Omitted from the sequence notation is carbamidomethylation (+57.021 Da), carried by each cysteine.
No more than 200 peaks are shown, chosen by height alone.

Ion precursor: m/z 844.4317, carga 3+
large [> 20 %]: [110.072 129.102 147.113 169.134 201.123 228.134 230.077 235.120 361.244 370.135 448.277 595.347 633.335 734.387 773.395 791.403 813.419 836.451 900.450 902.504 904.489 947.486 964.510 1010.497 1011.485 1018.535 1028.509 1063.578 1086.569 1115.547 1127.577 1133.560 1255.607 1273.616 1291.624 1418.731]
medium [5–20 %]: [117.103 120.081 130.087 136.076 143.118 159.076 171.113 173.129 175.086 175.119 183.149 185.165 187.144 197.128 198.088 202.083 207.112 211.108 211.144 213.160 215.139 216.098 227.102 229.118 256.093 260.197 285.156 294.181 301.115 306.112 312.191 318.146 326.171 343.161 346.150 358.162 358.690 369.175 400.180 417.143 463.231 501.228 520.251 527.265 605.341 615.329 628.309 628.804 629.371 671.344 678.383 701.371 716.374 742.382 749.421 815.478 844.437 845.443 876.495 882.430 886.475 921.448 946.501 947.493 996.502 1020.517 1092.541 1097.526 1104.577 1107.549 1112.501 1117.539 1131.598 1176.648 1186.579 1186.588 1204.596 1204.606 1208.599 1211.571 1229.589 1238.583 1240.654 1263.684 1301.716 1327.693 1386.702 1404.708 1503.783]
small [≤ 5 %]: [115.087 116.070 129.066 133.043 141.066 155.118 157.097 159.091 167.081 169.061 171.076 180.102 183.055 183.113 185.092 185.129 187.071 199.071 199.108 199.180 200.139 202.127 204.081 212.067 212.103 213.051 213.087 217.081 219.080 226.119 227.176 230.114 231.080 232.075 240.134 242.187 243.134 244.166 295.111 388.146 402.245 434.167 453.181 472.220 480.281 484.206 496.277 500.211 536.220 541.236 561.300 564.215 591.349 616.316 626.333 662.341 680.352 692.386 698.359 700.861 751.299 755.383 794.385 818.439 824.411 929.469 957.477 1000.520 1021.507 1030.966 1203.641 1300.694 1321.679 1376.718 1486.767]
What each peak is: 147.11: y1 +K; 260.20: y2 +I; 361.24: y3 +T; 448.28: y4 +S; 595.35: y5 +F; 742.38: y6 +M[Oxidation]; 813.42: y7 +A; 900.45: y8 +S; 1028.51: y9 +Q; 1127.58: y10 +V; 1240.65: y11 +L; 1327.69: y12 +S; 235.12: b2 +HP; 463.23: b4 +EV; 520.25: b5 +G; 633.34: b6 +L; 734.39: b7 +T; 791.40: b8 +G; 904.49: b9 +I; 1018.54: b10 +N; 1133.56: b11 +D; 1204.60: b12 +A; 1291.62: b13 +S; 1404.71: b14 +L; 1503.78: b15 +V; 129.10: y1-H2O; 130.09: y1-NH3; 242.19: y2-H2O; 678.38: y6-CH4SO; 749.42: y7-CH4SO; 836.45: y8-CH4SO; 964.51: y9-CH4SO; 1010.50: y9-H2O; 1011.49: y9-NH3; 1063.58: y10-CH4SO; 346.15: b3-H2O; 615.33: b6-H2O; 716.37: b7-H2O; 358.69: b7-H2O++; 773.40: b8-H2O; 886.48: b9-H2O; 1000.52: b10-H2O; 1115.55: b11-H2O; 1186.59: b12-H2O; 1273.62: b13-H2O; 1386.70: b14-H2O; 1486.77: b15-NH3; 605.34: a6; 876.50: a9; 1376.72: a14; 844.44: parent+++; 141.07: internal TG-H2O; 143.12: internal GL-CO; 157.10: internal VG; 159.08: internal TG; 171.11: internal GL; 173.13: internal SL-CO; 183.11: internal SL-H2O; 185.17: internal LV-CO; 187.07: internal DA; 187.14: internal LT-CO; 197.13: internal LT-H2O; 198.09: internal QS-H2O; 199.11: internal PE-CO; 200.14: internal IN-CO; 201.12: internal SL; 202.08: internal ND-CO; 211.11: internal EV-H2O; 213.16: internal LV; 215.14: internal LT; 216.10: internal QS; 219.08: internal AM[Oxidation]; 227.10: internal PE; 228.13: internal IN; 229.12: internal EV; 230.08: internal ND; 285.16: internal GIN; 295.11: internal M[Oxidation]F; 301.12: internal NDA; 306.11: internal SAM[Oxidation]; 326.17: internal PEV; 343.16: internal IND; 388.15: internal NDAS; 400.18: internal GIND; 453.18: internal SAM[Oxidation]F; 496.28: internal PEVGL; 110.07: immonium H; 120.08: immonium F; 202.13: internal SL iso1; 231.08: internal ND iso1
Top candidate: HPEVGLTGINDASLVQSAM[Oxidation]FSTIK, probability 0.99
PTMs: oxidation on M19 | Theoretical neutral mass: 2530.2737 Da | Error: -0.2 ppm | Intensity explained: 69% | Cleavages seen: 21 of 23 | Source protein: Farnesyl pyrophosphate synthase (LOC118266239, A0A2H1WV31) | Location: 196-219 | Taxon: Spodoptera frugiperda | Order not shown by the fragments: H1-P2, E3-V4

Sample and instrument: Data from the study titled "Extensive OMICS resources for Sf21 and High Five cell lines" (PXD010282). The study covers Spodoptera frugiperda and Trichoplusia ni. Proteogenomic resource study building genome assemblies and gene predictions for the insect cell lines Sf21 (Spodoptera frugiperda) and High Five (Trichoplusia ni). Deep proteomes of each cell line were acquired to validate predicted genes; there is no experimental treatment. Digest: trypsin. Where isotope peaks gave a fragment's charge, it was converted to its singly charged m/z.